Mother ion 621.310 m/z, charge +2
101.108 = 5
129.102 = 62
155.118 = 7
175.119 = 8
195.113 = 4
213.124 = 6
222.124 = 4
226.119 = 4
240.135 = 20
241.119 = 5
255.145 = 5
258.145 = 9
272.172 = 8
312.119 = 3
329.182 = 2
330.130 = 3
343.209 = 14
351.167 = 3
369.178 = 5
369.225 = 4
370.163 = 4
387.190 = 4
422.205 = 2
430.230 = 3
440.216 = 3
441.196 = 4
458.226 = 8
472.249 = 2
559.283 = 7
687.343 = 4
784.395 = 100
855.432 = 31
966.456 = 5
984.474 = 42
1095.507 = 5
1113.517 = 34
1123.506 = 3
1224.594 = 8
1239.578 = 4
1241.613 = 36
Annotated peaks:
101.11  a1+
175.12  y1+
226.12  int PQ
240.14  b2-H2O+
241.12  b2-NH3+
255.15  y2-NH3+
258.15  b2+
272.17  y2+
312.12  int EEA-H2O
330.13  int EEA
343.21  y3+
369.18  b3-H2O+
370.16  b3-NH3+
387.19  b3+
430.23  a4+
440.22  b4-H2O+
441.20  b4-NH3+
458.23  b4+
472.25  y4+
559.28  y5+
687.34  y6+
784.40  y7+
855.43  y8+
966.46  y9-H2O+
984.47  y9+
1095.51  y10-H2O+
1113.52  y10+
1241.61  precursor+
First choice: KEEAPQSEAPR
Estimated probability: 0.99
Mods: none
Theoretical neutral mass: 1240.6048 Da
Backbone bonds with an ion: 10 of 10
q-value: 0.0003
Protein: Protein ITPRID2 (ITPRID2, P28290)
Location: 809-819
Protein's organism: Homo sapiens

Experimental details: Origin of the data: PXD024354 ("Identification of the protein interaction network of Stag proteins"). The biological source of the sample is Homo sapiens. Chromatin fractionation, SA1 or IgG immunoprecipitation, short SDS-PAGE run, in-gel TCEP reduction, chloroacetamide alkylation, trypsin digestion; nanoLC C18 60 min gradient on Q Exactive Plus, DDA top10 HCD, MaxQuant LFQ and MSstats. The sample: strain: HCT116 RAD21-mAID-mClover OsTIR1; material: chromatin-bound protein immunoprecipitate. Enzymatic digestion was performed using trypsin. Fragments with a clear isotope pattern were recalculated as singly charged ions.